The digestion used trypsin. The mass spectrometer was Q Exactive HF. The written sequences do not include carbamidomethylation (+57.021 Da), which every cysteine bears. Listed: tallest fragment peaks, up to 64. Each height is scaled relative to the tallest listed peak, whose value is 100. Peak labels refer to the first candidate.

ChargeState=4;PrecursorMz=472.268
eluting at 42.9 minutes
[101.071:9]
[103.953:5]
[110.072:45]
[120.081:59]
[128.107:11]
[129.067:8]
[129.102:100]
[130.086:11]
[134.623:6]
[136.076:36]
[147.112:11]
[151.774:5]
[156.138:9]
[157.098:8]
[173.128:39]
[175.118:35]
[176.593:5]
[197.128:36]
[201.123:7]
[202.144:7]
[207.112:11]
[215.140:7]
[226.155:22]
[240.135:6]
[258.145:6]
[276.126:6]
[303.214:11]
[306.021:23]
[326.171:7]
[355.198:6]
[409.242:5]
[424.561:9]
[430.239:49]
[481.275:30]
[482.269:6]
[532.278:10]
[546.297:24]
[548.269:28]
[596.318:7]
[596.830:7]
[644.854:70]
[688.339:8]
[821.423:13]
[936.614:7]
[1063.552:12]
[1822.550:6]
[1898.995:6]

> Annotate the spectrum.
175.118 [y1 +R], 303.214 [y2 +K], 546.297 [y4 +NE], 821.423 [y6 +FQ], 1063.552 [y8 +EI], 532.278 [y8++], 596.318 [y9++ +K], 644.854 [y10++ +P], 430.239 [y10+++], 482.269 [y12+++ +GV], 326.171 [b3-NH3], 481.275 [b5-H2O], 101.071 [a1], 129.102 [internal VG-CO], 157.098 [internal VG], 173.128 [internal TV-CO], 197.128 [internal VP], 201.123 [internal TV], 215.140 [internal LT], 226.155 [internal PK], 240.135 [internal KE-H2O], 258.145 [internal KE], 355.198 [internal PKE], 120.081 [F immonium]

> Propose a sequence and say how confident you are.
QLTVGVPKEIFQNEKR
Certainty: confident, 99%

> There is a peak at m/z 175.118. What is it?
The peak at m/z 175.118 is the ion y1, which here means the last residue (R), charge 1+.